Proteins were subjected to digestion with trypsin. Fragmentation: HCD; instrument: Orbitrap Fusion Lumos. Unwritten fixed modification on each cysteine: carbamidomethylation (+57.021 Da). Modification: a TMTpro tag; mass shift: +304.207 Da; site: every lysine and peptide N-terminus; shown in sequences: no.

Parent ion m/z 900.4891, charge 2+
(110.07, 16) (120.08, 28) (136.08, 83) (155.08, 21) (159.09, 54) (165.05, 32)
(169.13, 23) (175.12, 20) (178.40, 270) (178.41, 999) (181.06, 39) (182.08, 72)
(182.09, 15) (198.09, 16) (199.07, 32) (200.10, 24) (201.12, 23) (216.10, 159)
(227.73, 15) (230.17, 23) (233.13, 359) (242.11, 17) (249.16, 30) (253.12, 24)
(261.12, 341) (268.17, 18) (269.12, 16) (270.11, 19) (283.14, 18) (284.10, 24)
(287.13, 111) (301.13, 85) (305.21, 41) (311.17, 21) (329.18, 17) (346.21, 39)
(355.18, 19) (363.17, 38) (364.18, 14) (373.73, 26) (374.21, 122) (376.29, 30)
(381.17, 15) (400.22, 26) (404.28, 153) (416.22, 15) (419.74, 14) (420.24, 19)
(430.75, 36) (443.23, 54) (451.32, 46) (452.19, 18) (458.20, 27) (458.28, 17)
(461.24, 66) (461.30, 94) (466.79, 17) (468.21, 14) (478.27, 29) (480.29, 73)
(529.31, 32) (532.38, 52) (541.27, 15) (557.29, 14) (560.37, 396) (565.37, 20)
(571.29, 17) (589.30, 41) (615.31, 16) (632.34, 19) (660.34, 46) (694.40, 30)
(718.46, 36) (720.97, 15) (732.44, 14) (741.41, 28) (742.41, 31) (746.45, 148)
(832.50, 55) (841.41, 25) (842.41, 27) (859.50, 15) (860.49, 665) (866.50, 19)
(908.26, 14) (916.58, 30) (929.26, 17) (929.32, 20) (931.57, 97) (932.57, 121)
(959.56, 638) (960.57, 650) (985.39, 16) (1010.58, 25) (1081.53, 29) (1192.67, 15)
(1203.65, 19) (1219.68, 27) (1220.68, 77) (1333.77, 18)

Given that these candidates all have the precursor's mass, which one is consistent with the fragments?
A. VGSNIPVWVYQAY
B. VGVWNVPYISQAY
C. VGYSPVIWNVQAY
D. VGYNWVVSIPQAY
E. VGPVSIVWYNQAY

Selected: B, VGVWNVPYISQAY.

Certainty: confident
Ion assignments: y1 at 182.08, y2 at 253.12, y3 at 381.17, y4 at 468.21, y7 at 841.41, b1 at 404.28, b2 at 461.30, b3 at 560.37, b4 at 746.45, b5 at 860.49, b6 at 959.56, b8 at 1219.68, y3-H2O at 363.17, a1 at 376.29, a3 at 532.38, a4 at 718.46, a5 at 832.50, a6 at 931.57, internal SQA-H2O at 269.12, internal SQA at 287.13, internal NVP at 311.17, internal ISQ at 329.18, internal YIS at 364.18, internal PYI at 374.21, internal ISQA at 400.22, internal PYIS at 461.24, internal PYISQ at 589.30, internal PYISQA at 660.34, Y immonium at 136.08, W immonium at 159.09, intact tag at 305.21, y7+i at 842.41, b6+i at 960.57